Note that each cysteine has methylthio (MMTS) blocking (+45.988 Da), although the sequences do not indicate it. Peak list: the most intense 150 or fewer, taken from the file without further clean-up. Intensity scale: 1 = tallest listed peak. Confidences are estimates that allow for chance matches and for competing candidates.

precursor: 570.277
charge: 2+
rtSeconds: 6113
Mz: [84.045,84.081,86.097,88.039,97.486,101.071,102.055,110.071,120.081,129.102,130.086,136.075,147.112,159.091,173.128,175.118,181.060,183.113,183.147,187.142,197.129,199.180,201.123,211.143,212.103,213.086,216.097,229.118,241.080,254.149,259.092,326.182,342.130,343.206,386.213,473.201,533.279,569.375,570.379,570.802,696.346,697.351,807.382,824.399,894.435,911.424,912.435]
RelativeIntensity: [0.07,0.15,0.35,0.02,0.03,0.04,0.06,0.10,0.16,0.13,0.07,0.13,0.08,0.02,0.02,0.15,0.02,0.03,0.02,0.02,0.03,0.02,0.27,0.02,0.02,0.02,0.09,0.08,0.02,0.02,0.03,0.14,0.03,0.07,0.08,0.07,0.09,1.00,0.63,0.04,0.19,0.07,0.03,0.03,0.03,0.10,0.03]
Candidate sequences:
1. DISQYFPNR (99%)
Matched intensity: 41% | Bond coverage: 6 of 8 | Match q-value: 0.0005 | Source protein: Transcriptional regulatory protein DOT6 (DOT6, P40059) | Organism: Saccharomyces cerevisiae | Precursor neutral mass: 1138.539 Da | Residues the ladder does not order: D1-I2, P7-N8
Ion assignments:
| m/z | ion |
|---|---|
| 84.05 | imm(Q-NH3) |
| 86.10 | imm(L/I) |
| 88.04 | a1 |
| 101.07 | imm(Q) |
| 120.08 | imm(F) |
| 136.08 | imm(Y) |
| 175.12 | y1 |
| 201.12 | a2 |
| 212.10 | internal PN |
| 216.10 | internal SQ |
| 229.12 | b2 |
| 386.21 | y3 |
| 533.28 | y4 |
| 696.35 | y5 |
| 697.35 | y5 isotope |
| 807.38 | y6-NH3 |
| 824.40 | y6 |
| 911.42 | y7 |
| 912.44 | y7 isotope |

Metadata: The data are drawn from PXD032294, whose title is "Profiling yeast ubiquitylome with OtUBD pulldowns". Source organism: Saccharomyces cerevisiae. Sample details: material: whole cell lysate, affinity pulldown eluate; medium: YPD; time: mid-exponential phase. enzyme=trypsin. Spectra were acquired on Q Exactive.